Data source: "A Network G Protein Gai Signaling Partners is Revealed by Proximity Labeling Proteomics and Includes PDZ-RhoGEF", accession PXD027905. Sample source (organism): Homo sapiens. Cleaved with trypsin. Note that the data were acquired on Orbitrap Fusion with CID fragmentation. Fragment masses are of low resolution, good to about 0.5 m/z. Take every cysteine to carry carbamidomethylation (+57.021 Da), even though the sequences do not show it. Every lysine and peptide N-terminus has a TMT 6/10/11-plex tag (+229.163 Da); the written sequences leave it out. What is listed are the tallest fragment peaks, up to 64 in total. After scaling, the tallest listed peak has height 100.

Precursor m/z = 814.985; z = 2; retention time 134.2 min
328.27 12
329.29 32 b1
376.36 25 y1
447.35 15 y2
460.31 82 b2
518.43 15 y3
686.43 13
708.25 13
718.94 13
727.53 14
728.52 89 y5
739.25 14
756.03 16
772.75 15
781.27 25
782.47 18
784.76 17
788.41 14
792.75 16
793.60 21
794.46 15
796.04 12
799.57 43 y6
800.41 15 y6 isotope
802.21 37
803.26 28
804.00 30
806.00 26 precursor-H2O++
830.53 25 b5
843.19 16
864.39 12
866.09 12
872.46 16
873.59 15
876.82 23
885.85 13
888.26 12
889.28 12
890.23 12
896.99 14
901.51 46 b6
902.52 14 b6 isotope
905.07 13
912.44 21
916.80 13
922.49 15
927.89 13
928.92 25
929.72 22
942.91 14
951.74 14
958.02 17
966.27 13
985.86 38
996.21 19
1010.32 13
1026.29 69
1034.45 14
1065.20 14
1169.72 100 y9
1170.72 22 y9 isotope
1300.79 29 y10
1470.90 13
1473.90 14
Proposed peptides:
1. VMPCLAPIAAK | 99%
Mods: only the fixed ones
Formula: C68[13C]8H131N15[15N]2O17S2
Backbone bonds with an ion: 7 of 10
From protein: MAX gene-associated protein (MGA, Q8IWI9)
Residues: 3010-3020
Order taken from the database: P3-L5, P7-I8